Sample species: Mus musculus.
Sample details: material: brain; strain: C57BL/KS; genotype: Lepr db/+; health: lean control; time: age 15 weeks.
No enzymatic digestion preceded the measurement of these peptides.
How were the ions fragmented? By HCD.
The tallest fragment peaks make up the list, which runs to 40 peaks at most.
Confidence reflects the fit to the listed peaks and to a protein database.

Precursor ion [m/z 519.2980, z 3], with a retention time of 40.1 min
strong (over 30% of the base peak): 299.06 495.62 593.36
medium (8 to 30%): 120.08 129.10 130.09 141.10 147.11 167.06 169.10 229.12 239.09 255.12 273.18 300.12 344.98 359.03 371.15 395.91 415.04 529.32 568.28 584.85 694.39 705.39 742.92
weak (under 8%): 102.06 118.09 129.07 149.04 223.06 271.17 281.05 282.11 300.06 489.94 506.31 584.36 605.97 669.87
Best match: APSDPRLRQFLQK (0.90)
Mods: none
Formula: C69H114N22O19
Monoisotopic mass: 1554.8631 Da
Bond coverage: 4 of 12
Organism: Mus musculus
Precursor neutral mass: 1554.872 Da
Residues whose order the peaks leave open: S3-D4, P5-Q12
Fragment assignments: y1 = 147.11 | y9++ = 593.36 | y11++ = 694.39 | y12++ = 742.92 | y12+++ = 495.62 | b2 = 169.10 | b4 = 371.15 | b12++ = 705.39 | y1-H2O = 129.10 | y1-NH3 = 130.09 | y9-NH3++ = 584.85 | a2 = 141.10 | internal-PSD-H2O = 282.11 | internal-PSD = 300.12 | immonium F = 120.08